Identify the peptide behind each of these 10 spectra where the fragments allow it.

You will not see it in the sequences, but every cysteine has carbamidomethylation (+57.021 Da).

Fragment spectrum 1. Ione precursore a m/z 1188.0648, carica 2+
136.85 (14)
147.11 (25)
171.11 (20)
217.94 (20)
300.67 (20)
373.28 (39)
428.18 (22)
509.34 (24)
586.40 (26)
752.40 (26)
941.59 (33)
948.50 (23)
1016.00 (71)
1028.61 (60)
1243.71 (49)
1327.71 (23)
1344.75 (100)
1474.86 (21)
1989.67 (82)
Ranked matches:
1. DTEPTGGDEETSQSNQLNVLIK (confidence 0.90)
Theoretical neutral mass: 2374.1136 Da; Precursor error: +0.6 ppm; Backbone bonds with an ion: 7 of 21; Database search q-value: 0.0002; Source protein: ATP-binding cassette sub-family G member 1 (LOC113497134, A0A7E5VW23); Residues: 356-377; Order not fixed by the main ion series: D1-E10, S12-Q13, N15-L17, N18-V19
Peaks accounted for: 147.11 -> y1 | 373.28 -> y3 | 586.40 -> y5 | 941.59 -> y8 | 1028.61 -> y9 | 1243.71 -> y11 | 1344.75 -> y12 | 1327.71 -> y12-NH3 | 428.18 -> int(PTGGD)

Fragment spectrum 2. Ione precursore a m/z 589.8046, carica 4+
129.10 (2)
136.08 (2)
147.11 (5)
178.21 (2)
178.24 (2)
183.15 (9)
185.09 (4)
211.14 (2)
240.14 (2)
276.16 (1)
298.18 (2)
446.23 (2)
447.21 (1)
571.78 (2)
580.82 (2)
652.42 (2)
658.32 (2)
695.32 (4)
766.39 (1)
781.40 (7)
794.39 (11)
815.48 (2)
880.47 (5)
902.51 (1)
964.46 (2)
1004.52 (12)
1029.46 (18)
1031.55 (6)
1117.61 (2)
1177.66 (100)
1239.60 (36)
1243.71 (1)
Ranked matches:
1. DTMPHLVPLLPIGDAQHSSAEK (confidence 0.90)
Theoretical neutral mass: 2355.1893 Da; Precursor error: +0.0 ppm; Backbone bonds with an ion: 10 of 21; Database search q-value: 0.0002; Source protein: Integrator complex subunit 4 (LOC113492844, A0A7E5VDK8); Residues: 583-604; Order not fixed by the main ion series: D1-L6, G13-Q16, H17-A20
Peaks accounted for: 147.11 -> y1 | 276.16 -> y2 | 658.32 -> y6 | 1029.46 -> y10 | 571.78 -> y11²⁺ | 1239.60 -> y12 | 695.32 -> b6 | 794.39 -> b7 | 446.23 -> b8²⁺ | 1004.52 -> b9 | 1117.61 -> b10 | 129.10 -> y1-H2O

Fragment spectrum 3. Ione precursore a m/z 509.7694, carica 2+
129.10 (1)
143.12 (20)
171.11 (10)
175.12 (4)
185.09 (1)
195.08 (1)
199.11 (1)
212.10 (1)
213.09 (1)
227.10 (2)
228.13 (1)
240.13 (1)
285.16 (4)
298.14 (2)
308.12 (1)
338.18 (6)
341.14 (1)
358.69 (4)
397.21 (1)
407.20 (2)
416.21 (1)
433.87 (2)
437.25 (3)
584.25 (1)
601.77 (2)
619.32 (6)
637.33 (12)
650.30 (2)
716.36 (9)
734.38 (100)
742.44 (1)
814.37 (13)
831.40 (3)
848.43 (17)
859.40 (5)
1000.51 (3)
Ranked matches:
1. GLNPEAVYR (confidence 0.99)
Theoretical neutral mass: 1017.5243 Da; Precursor error: -0.1 ppm; Backbone bonds with an ion: 6 of 8; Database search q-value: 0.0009; Order not fixed by the main ion series: G1-L2, E5-A6
Peaks accounted for: 175.12 -> y1 | 338.18 -> y2 | 437.25 -> y3 | 637.33 -> y5 | 734.38 -> y6 | 848.43 -> y7 | 171.11 -> b2 | 285.16 -> b3 | 619.32 -> y5-H2O | 358.69 -> y6-H2O²⁺ | 831.40 -> y7-NH3 | 416.21 -> y7-NH3²⁺ | 143.12 -> a2 | 199.11 -> int(PE-CO) | 212.10 -> int(NP) | 227.10 -> int(PE) | 228.13 -> int(LN) | 298.14 -> int(PEA) | 341.14 -> int(NPE) | 397.21 -> int(PEAV)

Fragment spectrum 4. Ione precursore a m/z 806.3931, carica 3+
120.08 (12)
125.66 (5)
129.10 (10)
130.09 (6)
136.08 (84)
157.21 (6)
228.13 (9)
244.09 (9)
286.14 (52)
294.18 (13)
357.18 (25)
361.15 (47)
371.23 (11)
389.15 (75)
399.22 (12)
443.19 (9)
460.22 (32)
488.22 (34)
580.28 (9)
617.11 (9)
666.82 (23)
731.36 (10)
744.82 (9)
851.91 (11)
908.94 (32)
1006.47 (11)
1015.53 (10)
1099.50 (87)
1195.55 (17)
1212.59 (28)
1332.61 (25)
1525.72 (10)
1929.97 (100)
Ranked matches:
1. (-17.03)-QNYVLNEIKHEDSDLDNLFK (confidence 0.90)
Theoretical neutral mass: 2416.1547 Da; Precursor error: +1.2 ppm; Backbone bonds with an ion: 7 of 19; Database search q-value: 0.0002; Source protein: Uncharacterized protein LOC113503217 isoform X1 (LOC113503217, A0A7E5WJJ8); Residues: 28-47; Order not fixed by the main ion series: Q1-Y3, E7-K9, E11-L18, F19-K20
Peaks accounted for: 294.18 -> y2 | 1195.55 -> y10 | 1332.61 -> y11 | 666.82 -> y11²⁺ | 851.91 -> y14²⁺ | 908.94 -> y15²⁺ | 1929.97 -> y16 | 389.15 -> b3 | 488.22 -> b4 | 129.10 -> y1-H2O | 130.09 -> y1-NH3 | 361.15 -> a3 | 460.22 -> a4 | 228.13 -> int(LN) | 244.09 -> int(NE) | 357.18 -> int(LNE) | 371.23 -> int(EIK) | 120.08 -> Imm-F | 136.08 -> Imm-Y

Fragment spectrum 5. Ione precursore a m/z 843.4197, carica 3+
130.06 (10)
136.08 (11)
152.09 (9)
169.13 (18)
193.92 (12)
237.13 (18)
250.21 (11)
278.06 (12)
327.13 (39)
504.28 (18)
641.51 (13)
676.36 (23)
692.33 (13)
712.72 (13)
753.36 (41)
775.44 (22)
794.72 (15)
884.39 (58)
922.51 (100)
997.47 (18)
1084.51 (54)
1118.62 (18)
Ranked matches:
1. VHVSTNDMLSPDNPVFVTATQQK (confidence 0.90)
Theoretical neutral mass: 2527.2377 Da; Precursor error: -0.2 ppm; Backbone bonds with an ion: 10 of 22; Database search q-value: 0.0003; Source protein: SID1 transmembrane family member 1-like isoform X1 (LOC113502501, A0A7E5WGR4); Residues: 75-97; Order not fixed by the main ion series: V1-H2, V3-D7, P11-N13, P14-V15, T18-A19, T20-K23
Peaks accounted for: 504.28 -> y4 | 676.36 -> y6 | 775.44 -> y7 | 922.51 -> y8 | 1118.62 -> y10 | 237.13 -> b2 | 753.36 -> b7 | 884.39 -> b8 | 997.47 -> b9 | 1084.51 -> b10 | 327.13 -> int(PDN)

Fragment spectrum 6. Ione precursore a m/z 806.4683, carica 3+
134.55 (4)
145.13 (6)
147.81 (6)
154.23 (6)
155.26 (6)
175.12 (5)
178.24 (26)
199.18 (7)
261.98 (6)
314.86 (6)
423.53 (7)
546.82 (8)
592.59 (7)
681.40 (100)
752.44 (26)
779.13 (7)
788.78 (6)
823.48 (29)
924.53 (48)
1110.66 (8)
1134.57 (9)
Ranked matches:
1. LLGVSGGLQATLAQALTAAPAPGALR (confidence 0.60)
Peaks accounted for: 175.12 -> y1 | 681.40 -> y7 | 752.44 -> y8 | 823.48 -> y9 | 924.53 -> y10 | 1110.66 -> b12 | 199.18 -> a2

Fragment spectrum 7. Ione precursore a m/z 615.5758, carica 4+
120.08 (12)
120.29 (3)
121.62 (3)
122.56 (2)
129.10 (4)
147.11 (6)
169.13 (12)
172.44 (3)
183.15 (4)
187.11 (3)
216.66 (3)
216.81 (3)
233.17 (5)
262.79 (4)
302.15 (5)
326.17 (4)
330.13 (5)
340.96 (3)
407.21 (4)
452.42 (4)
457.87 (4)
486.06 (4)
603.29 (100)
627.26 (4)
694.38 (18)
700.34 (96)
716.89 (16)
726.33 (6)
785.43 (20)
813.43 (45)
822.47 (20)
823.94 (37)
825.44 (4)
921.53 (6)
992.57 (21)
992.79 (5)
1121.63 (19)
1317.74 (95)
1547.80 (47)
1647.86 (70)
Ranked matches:
1. YRAPDPIVDDPVEAVKPYTSVK (confidence 0.99)
Theoretical neutral mass: 2458.2744 Da; Precursor error: -0.1 ppm; Backbone bonds with an ion: 12 of 21; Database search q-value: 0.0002; Source protein: Protein wings apart-like isoform X1 (LOC113496351, A0A7E5VST7); Residues: 714-735; Order not fixed by the main ion series: Y1-D5, P11-V12, P17-V21
Peaks accounted for: 147.11 -> y1 | 694.38 -> y6 | 822.47 -> y7 | 921.53 -> y8 | 992.57 -> y9 | 1121.63 -> y10 | 1317.74 -> y12 | 716.89 -> y13²⁺ | 1547.80 -> y14 | 823.94 -> y15²⁺ | 603.29 -> b5 | 302.15 -> b5²⁺ | 700.34 -> b6 | 813.43 -> b7 | 407.21 -> b7²⁺ | 129.10 -> y1-H2O | 785.43 -> a7 | 187.11 -> int(SV) | 326.17 -> int(DPI)

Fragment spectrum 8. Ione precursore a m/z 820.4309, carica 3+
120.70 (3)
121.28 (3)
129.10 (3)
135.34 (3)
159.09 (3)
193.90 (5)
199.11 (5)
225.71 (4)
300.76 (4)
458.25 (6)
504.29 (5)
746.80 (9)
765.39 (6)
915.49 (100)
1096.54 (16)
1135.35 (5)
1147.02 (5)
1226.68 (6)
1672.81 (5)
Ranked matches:
1. TSGQEVQKVEFPTIPNSLELSR (confidence 0.60)
Peaks accounted for: 504.29 -> y4 | 915.49 -> y8 | 458.25 -> y8²⁺ | 1226.68 -> y11 | 199.11 -> int(PT)

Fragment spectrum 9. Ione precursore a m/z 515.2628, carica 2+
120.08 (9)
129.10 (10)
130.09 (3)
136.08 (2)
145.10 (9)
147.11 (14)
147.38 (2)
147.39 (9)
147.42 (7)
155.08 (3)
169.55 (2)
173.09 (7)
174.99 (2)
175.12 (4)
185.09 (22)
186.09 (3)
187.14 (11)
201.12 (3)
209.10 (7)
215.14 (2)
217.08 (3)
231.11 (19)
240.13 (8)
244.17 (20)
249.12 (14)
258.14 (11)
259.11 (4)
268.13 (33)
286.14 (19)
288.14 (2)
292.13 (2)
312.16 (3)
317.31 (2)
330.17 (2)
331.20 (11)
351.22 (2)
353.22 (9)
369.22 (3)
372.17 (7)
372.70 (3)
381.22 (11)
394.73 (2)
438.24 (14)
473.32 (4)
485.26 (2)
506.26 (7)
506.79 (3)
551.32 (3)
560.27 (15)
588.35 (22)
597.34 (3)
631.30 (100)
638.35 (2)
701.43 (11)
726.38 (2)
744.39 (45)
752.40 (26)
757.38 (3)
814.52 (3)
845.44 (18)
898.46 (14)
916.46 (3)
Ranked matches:
1. (+42.01)-AATIANDSPK (confidence 0.99)
Theoretical neutral mass: 1028.5138 Da; Precursor error: -2.7 ppm; Backbone bonds with an ion: 7 of 9; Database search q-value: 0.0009; Source protein: Differentially expressed in FDCP 8 homolog (LOC113499856, A0A7E5W6I9); Residues: 2-11; Order not fixed by the main ion series: A1-A2, N6-D7
Peaks accounted for: 147.11 -> y1 | 244.17 -> y2 | 331.20 -> y3 | 560.27 -> y5 | 631.30 -> y6 | 744.39 -> y7 | 372.70 -> y7²⁺ | 845.44 -> y8 | 185.09 -> b2 | 286.14 -> b3 | 129.10 -> y1-H2O | 130.09 -> y1-NH3 | 726.38 -> y7-H2O | 898.46 -> y9-H2O | 268.13 -> b3-H2O | 381.22 -> b4-H2O | 258.14 -> a3 | 506.26 -> precursor-H2O²⁺ | 145.10 -> int(AT-CO) | 155.08 -> int(AT-H2O) | 173.09 -> int(AT) | 187.14 -> int(TI-CO) | 215.14 -> int(TI)

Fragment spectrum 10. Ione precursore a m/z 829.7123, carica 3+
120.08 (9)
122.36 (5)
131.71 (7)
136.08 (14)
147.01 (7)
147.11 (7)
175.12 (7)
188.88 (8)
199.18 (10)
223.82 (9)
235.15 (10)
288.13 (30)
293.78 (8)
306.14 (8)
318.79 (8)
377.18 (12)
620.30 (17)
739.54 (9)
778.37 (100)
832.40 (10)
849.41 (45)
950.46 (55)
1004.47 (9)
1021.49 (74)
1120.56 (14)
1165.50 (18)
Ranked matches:
1. ASFMQGTDVGGNMAVATAGTTGTGER (confidence 0.90)
Theoretical neutral mass: 2486.1166 Da; Precursor error: -0.6 ppm; Backbone bonds with an ion: 9 of 25; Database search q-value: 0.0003; Source protein: non-specific serine/threonine protein kinase (LOC113507599, A0A7E5WZD4); Residues: 126-151; Order not fixed by the main ion series: A1-F3, M4-N12, M13-A14, G19-T20, T21-E25
Peaks accounted for: 175.12 -> y1 | 620.30 -> y6 | 778.37 -> y8 | 849.41 -> y9 | 950.46 -> y10 | 1021.49 -> y11 | 1120.56 -> y12 | 306.14 -> b3 | 1165.50 -> b12 | 1004.47 -> y11-NH3 | 288.13 -> b3-H2O | 120.08 -> Imm-F

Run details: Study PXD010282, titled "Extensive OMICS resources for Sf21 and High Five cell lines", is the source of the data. Organisms in this study: Spodoptera frugiperda and Trichoplusia ni. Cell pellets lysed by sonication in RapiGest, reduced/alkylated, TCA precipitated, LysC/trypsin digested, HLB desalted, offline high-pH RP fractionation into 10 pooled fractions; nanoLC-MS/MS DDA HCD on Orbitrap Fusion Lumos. Peptides were generated by digestion with trypsin. Multiply charged fragments may be listed at their singly charged m/z, since the data were charge-deconvoluted.